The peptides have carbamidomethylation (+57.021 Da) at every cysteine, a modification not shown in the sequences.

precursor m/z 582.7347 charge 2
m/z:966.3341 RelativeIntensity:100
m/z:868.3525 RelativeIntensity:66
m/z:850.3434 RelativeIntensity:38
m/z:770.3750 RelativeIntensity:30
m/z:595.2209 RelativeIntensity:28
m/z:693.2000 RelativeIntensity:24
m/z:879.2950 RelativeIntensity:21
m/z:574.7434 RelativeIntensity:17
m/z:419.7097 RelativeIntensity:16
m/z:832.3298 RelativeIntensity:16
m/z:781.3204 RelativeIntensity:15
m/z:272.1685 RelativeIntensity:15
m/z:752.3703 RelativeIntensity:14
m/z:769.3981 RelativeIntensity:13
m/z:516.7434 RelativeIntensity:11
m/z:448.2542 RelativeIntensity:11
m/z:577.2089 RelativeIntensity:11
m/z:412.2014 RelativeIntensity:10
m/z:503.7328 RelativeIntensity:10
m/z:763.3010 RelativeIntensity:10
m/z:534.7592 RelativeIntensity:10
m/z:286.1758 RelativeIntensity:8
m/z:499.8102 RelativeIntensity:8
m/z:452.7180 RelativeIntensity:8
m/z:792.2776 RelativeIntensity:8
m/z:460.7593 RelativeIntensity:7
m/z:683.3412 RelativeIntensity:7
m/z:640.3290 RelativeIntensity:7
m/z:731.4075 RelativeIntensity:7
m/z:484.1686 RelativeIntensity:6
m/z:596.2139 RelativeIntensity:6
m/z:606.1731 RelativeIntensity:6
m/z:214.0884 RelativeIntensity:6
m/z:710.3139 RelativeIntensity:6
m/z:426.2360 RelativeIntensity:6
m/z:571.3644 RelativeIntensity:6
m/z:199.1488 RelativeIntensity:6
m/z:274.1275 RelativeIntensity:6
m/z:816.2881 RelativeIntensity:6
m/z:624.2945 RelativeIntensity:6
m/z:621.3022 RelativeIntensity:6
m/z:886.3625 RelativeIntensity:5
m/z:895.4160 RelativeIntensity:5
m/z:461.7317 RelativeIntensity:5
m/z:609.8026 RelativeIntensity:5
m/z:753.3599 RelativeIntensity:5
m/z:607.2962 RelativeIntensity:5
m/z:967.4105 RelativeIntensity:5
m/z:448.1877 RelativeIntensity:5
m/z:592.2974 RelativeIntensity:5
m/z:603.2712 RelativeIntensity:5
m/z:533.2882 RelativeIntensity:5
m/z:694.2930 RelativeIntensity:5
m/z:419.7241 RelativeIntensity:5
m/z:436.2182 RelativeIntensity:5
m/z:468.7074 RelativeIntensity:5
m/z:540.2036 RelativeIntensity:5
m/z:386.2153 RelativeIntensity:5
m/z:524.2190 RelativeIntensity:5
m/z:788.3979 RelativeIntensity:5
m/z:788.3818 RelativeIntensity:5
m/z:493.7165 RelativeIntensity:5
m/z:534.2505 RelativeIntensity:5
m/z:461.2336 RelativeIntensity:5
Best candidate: VVSSVSS(ph)S(ph)PR (65%); VVSSVS(ph)SS(ph)PR (30%)
Too few site-determining ions to place the modification firmly.
From protein: Lysine-specific demethylase 5A (KDM5A, P29375) | Protein positions: 1324-1333 | Protein's organism: Homo sapiens
Assigned peaks, taking the likeliest candidate:
272.1685	y2
286.1758	b3
595.2209	y5-H3PO4
606.1731	y4
693.2000	y5
694.2930	y6-H3PO4
781.3204	y7-H3PO4
792.2776	y6
868.3525	y8-H3PO4
879.2950	y7
966.3341	y8
967.4105	y9-H3PO4

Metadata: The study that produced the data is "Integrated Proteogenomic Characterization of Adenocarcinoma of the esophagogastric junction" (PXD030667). Species of origin: Homo sapiens. Protease: trypsin. Instrument of acquisition: autoflex.